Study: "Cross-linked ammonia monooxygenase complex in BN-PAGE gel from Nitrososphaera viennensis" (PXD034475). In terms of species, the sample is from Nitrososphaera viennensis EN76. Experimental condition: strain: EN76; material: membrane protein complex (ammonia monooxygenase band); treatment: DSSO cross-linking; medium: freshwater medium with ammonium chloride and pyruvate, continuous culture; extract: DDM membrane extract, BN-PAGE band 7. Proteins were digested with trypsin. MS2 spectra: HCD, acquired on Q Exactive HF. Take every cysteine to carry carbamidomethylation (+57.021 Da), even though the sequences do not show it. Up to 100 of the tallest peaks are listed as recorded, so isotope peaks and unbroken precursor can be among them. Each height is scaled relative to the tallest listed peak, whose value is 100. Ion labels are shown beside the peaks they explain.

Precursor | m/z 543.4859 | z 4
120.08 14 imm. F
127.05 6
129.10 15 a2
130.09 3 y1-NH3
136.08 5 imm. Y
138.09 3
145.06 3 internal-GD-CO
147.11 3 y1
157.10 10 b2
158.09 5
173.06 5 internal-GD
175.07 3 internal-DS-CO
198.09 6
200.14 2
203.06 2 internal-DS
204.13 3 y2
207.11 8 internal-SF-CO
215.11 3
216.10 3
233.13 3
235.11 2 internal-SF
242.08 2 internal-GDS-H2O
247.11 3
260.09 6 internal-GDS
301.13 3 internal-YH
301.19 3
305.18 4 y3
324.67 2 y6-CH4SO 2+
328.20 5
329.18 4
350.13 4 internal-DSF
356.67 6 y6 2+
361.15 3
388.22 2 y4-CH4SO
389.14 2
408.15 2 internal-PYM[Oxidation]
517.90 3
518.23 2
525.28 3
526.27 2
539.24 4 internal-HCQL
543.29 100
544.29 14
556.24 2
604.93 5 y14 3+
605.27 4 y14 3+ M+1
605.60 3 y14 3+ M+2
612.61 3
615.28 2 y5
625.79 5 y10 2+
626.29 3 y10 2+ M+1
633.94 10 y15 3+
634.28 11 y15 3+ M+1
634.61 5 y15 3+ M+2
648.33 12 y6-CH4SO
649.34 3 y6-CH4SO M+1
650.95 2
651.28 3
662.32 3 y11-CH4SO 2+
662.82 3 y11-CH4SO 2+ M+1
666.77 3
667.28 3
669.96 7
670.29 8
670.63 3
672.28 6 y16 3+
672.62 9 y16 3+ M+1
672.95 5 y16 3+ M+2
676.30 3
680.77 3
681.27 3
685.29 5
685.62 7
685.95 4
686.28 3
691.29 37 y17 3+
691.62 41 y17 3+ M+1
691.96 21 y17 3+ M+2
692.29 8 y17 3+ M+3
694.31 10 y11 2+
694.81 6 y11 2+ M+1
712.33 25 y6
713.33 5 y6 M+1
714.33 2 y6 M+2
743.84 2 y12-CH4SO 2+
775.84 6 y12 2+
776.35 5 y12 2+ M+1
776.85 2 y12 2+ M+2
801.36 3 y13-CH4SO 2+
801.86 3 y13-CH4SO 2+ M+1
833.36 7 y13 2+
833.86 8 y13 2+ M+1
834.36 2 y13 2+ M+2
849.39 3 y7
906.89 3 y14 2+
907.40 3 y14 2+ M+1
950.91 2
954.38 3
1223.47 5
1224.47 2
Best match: VGDSFDYHCQLHPYM[Oxidation]TGK
Confidence: 0.99
PTMs: oxidation on M15; Precursor mass error: -4.7 ppm; Matched intensity: 62%; Backbone bonds with an ion: 14 of 17